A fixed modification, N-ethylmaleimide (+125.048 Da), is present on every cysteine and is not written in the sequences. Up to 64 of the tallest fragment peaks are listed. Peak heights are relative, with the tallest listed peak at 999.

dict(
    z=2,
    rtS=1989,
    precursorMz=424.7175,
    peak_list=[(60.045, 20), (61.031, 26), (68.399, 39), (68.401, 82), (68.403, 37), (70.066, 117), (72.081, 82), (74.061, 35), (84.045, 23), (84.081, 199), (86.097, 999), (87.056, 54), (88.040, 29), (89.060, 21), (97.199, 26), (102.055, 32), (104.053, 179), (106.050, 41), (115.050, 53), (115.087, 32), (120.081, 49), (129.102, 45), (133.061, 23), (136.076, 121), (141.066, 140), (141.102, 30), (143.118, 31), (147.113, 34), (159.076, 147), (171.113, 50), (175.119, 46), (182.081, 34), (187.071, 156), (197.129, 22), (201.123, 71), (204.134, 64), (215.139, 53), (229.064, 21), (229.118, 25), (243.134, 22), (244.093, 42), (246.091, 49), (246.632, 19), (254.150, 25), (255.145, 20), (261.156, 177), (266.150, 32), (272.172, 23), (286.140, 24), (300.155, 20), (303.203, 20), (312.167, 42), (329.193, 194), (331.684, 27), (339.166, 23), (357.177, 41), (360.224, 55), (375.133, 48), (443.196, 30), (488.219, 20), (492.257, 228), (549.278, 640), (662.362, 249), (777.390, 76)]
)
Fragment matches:
70.066: immonium P
86.097: immonium L/I
88.040: immonium D
136.076: immonium Y
143.118: internal LG-CO
159.076: a2
171.113: internal LG
175.119: y1
187.071: b2
201.123: internal DL-CO
229.118: internal DL
246.632: y4^2
255.145: y2-NH3
272.172: y2
286.140: internal DLG
300.155: b3
312.167: y3-NH3
329.193: y3
331.684: y6^2
339.166: b4-H2O
357.177: b4
492.257: y4
549.278: y5
662.362: y6
777.390: y7
Peptide call: ADLGYGPR
Probability correct: 99%
Next best: none
Molecular formula: C37H57N11O12
Calculated monoisotopic mass: 847.4188 Da
Precursor error: +1.9 ppm
Intensity explained: 63%
Bond coverage: 7 of 7
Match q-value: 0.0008
Neutral mass: 847.420 Da
Order not shown by the fragments: none

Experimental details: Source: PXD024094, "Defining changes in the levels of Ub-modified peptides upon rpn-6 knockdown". The specimen is from Caenorhabditis elegans. Worms lysed in urea, trypsin digested, diGly (K-ε-GG) antibody enrichment of Ub-peptides, C18 StageTip cleanup, label-free LC-MS/MS on Q Exactive Plus. Conditions of this sample: material: whole worms; genotype: wild type; time: day 5 of adulthood; extract: diGly (K-ε-GG) peptide enrichment; treatment: rpn-6 RNAi. Proteins were digested with trypsin. Fragmentation method: HCD.